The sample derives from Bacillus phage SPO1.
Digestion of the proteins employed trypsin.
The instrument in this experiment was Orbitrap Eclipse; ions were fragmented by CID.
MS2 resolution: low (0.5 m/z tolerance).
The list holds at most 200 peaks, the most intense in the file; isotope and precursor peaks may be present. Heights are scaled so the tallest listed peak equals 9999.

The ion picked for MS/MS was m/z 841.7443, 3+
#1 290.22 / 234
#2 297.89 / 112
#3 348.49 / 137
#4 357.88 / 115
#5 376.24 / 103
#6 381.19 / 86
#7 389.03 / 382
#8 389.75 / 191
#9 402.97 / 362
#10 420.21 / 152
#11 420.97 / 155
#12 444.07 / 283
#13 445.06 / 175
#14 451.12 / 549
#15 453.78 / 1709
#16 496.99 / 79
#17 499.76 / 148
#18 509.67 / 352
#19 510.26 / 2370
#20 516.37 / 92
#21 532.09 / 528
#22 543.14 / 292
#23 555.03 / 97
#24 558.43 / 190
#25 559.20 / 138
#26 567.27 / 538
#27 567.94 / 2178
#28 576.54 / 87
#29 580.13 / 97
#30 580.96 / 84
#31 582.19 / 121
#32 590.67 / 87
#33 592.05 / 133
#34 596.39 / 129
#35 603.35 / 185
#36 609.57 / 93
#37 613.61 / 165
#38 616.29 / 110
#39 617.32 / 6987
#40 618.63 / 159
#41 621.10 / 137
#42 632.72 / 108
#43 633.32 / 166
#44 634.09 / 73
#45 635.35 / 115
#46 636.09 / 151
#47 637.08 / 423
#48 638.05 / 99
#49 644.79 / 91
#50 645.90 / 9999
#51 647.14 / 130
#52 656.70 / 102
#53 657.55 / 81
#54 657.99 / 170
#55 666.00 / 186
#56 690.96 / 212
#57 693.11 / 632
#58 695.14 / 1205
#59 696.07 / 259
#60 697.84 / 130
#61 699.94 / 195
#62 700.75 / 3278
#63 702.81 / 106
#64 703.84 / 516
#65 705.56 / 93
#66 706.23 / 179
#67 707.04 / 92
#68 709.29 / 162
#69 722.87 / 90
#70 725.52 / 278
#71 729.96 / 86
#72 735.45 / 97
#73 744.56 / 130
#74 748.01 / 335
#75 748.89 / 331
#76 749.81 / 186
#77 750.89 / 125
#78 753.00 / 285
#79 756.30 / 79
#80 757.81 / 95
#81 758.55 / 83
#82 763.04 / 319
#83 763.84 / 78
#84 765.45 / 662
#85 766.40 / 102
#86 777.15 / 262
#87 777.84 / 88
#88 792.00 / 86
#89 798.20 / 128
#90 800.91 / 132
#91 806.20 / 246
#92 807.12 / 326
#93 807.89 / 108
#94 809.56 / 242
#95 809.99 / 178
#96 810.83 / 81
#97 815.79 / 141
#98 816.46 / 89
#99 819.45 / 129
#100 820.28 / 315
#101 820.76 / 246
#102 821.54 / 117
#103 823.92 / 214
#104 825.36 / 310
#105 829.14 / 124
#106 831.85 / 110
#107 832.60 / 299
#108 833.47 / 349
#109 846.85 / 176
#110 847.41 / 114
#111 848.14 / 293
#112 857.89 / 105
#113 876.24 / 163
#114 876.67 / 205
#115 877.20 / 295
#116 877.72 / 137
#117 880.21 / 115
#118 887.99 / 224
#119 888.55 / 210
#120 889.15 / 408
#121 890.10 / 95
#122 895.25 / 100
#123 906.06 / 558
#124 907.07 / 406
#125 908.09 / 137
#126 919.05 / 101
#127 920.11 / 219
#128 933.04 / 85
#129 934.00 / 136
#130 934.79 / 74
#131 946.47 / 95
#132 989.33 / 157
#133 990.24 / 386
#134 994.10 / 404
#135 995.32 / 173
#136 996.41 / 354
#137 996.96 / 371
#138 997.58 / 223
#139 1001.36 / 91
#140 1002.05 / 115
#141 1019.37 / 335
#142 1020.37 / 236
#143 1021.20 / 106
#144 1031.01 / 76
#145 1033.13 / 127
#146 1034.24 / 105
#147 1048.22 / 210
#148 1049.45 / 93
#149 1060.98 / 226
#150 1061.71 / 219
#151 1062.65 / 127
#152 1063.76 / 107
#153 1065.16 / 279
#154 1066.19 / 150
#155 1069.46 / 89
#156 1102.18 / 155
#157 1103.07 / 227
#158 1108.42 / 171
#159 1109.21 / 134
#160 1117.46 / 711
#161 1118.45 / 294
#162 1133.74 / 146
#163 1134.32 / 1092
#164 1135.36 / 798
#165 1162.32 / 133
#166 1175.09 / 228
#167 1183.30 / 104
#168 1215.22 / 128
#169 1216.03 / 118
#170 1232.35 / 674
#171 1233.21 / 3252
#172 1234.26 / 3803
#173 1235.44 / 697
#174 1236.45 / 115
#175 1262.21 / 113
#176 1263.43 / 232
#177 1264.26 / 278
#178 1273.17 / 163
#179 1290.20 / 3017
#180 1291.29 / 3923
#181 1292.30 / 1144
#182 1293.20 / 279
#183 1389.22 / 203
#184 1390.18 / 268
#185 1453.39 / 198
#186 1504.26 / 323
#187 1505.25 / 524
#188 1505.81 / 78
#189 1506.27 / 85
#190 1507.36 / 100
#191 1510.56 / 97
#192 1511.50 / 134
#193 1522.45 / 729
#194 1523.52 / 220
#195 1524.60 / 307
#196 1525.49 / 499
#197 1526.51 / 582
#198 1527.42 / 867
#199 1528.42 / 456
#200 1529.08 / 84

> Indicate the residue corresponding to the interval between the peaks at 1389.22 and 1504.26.
The separation is 115.04, consistent with aspartate (D) at residue mass 115.03.

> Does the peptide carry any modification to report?
Yes. On the peptide: a TMTpro tag on the N-terminus and oxidation on M13.

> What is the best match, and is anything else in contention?
(+304.21)-ASENAEIDVPQAM(+15.99)VDTELDR 99%

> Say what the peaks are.
402.97 y3; 532.09 y4; 748.01 y6; 994.10 y8; 1065.16 y9; 1290.20 y11; 645.90 y11^2+; 1389.22 y12; 695.14 y12^2+; 1504.26 y13; 777.15 b5; 906.06 b6; 453.78 b6^2+; 1019.37 b7; 510.26 b7^2+; 1134.32 b8; 567.94 b8^2+; 1233.21 b9; 617.32 b9^2+; 889.15 b6-NH3; 890.10 b6-NH3 M+1; 907.07 b6 M+1; 1020.37 b7 M+1; 1066.19 y9 M+1; 1135.36 b8 M+1

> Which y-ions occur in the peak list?
y3, y4, y6, y8, y9, y11, y12 and y13.

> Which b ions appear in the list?
b5, b6, b7, b8 and b9.

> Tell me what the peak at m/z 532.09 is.
m/z 532.09 is identified as y4, representing the last 4 residues (ELDR), charge 1+.

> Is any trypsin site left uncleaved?
Zero.